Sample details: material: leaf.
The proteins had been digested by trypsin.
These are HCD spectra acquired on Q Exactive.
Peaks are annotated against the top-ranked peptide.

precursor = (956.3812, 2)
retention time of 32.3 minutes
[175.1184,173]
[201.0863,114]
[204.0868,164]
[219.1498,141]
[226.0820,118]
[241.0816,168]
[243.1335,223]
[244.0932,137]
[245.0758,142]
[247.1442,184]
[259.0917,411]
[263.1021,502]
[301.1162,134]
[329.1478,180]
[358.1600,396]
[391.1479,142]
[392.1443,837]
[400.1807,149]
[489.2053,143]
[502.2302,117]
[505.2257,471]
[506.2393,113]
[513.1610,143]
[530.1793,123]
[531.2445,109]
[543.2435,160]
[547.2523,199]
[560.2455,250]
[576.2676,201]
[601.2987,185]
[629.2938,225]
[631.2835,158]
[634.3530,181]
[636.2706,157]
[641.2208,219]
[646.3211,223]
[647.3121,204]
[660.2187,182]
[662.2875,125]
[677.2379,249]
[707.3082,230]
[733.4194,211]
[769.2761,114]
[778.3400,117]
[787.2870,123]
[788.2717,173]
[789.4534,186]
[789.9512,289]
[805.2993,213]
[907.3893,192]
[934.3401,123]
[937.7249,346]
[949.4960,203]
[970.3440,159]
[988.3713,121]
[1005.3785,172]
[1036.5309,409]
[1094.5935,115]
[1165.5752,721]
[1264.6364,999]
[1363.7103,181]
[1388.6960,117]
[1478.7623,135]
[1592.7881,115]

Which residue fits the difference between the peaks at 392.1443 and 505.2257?
With a residue mass of 113.0841, leucine or isoleucine (L/I) matches the gap of 113.0814.

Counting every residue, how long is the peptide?
Its length is 17 residues.

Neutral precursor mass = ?
1910.748 Da, i.e. (m/z − 1.00728) × 2.

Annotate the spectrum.
392.1443  b3
263.1021  b2
505.2257  b4
259.0917  y2-H2O
358.1600  int(DEL)
677.2379  y6
707.3082  b6
805.2993  y7
907.3893  b8
660.2187  y6-NH3
329.1478  int(AEQ)
788.2717  y7-NH3
1005.3785  y9
636.2706  b5
489.2053  int(DELM)
391.1479  y3
934.3401  y8
787.2870  y7-H2O
778.3400  b7

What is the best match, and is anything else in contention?
FDELMAAEAEQNGDNEE - almost certain

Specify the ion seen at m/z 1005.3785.
m/z 1005.3785, ion y9, the last 9 residues (AEQNGDNEE), charge 1+.

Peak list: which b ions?
b2, b3, b4, b5, b6, b7 and b8.

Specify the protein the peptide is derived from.
Uncharacterized protein At2g34160-like (LOC104222383, A0A1U7VVT8, Nicotiana sylvestris), residues 109 to 125; number of other genes with the same peptide: 3.